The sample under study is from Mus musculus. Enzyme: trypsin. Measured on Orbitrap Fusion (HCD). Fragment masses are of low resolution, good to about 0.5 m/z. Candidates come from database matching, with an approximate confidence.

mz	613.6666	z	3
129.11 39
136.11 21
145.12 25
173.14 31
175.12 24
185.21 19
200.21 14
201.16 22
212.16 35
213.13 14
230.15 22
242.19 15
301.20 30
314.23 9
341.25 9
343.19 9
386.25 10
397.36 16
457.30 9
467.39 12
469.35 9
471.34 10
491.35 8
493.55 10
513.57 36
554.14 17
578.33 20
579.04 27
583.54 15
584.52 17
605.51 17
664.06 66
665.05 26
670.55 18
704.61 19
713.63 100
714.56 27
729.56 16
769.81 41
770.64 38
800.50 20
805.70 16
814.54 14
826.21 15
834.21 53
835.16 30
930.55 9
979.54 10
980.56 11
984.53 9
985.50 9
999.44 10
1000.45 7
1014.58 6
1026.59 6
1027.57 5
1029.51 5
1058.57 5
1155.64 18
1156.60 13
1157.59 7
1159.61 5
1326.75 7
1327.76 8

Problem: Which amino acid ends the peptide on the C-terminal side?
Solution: K = lysine.

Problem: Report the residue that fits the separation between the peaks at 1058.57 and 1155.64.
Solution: The residue mass of proline (P) is 97.05, which matches the gap of 97.07.

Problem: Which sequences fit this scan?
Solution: ATGAIVGNPNLYRDHLK (confidence 99%)

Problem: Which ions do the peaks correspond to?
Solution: [(129.11, "y1-H2O"), (136.11, "Imm-Y"), (145.12, "a2"), (173.14, "b2"), (212.16, "b3-H2O"), (230.15, "b3"), (242.19, "y2-H2O"), (301.20, "b4"), (386.25, "a5 or y9 3+"), (397.36, "y3"), (578.33, "y9 2+"), (664.06, "y11 2+"), (704.61, "y12-H2O 2+"), (713.63, "y12 2+"), (769.81, "y13 2+"), (805.70, "y14 2+"), (814.54, "y6-NH3"), (834.21, "y15 2+"), (1058.57, "y8"), (1155.64, "y9"), (1156.60, "y9 iso1"), (1326.75, "y11"), (1327.76, "b13")]

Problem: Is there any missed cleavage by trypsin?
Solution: 1 missed: after R13.

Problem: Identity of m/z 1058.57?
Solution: Ion y8 is the peak at m/z 1058.57: the last 8 residues (NLYRDHLK), charge 1+.

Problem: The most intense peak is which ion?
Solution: That peak, m/z 713.63, is y12 2+: the last 12 residues (VGNPNLYRDHLK), charge 2+.

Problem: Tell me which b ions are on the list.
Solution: b2, b3, b4 and b13.